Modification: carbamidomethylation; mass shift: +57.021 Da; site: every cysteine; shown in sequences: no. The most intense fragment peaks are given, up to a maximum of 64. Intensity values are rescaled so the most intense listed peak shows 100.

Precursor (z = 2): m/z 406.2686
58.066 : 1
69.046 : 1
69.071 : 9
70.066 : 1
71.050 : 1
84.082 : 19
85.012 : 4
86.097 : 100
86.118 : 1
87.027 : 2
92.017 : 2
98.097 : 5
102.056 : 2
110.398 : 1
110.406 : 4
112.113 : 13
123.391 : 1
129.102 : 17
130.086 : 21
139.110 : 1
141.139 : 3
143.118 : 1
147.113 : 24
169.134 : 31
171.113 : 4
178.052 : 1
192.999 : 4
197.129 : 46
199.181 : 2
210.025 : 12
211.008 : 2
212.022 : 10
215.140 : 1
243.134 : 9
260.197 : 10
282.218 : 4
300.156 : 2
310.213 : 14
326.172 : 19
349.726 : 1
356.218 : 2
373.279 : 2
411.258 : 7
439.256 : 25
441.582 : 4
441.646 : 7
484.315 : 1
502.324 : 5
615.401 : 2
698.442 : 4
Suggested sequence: no peptide assigned
Measured neutral mass: 810.523 Da

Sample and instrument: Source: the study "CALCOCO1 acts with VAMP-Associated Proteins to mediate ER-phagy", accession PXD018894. Sample organism: Homo sapiens. The digesting enzyme was trypsin. Fragmentation: HCD; instrument: Q Exactive.